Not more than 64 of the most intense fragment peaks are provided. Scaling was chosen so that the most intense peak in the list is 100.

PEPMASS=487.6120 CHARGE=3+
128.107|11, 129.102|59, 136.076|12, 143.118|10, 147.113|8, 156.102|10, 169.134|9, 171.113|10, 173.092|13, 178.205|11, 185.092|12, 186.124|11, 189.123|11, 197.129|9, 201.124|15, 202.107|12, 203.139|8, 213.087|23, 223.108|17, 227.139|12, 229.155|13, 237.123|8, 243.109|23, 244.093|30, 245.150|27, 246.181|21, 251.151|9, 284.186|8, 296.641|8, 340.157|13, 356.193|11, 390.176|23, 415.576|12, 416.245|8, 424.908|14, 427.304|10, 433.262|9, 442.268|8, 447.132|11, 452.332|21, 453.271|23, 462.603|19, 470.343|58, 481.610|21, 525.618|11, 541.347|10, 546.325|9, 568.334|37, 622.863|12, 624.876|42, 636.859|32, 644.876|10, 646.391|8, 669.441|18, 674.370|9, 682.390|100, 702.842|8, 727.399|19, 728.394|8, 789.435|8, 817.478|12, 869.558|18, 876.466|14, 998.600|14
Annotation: 189.123 is y2; 541.347 is y5; 669.441 is y6; 869.558 is y8; 998.600 is y9; 568.334 is y10^2; 624.876 is y11^2; 682.390 is y12^2; 213.087 is b2; 296.641 is b5^2; 340.157 is b6^2; 636.859 is b11^2; 171.113 is y2-18; 185.092 is a2; 481.610 is precursor-18^3
Putative peptide: PDLHESLKRPVLG [very high]
Mass error: -0.4 ppm
Matched intensity: 34%
Cleavages seen: 9 of 12
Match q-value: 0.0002
Stretches of unproven order: R9-V11, L12-G13

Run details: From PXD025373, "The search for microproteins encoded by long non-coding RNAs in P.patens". Source organism: Physcomitrium patens. Sample conditions: material: gametophore; extract: endogenous peptides. Digestion protocol: none (no protease). Acquired on Q Exactive HF with HCD.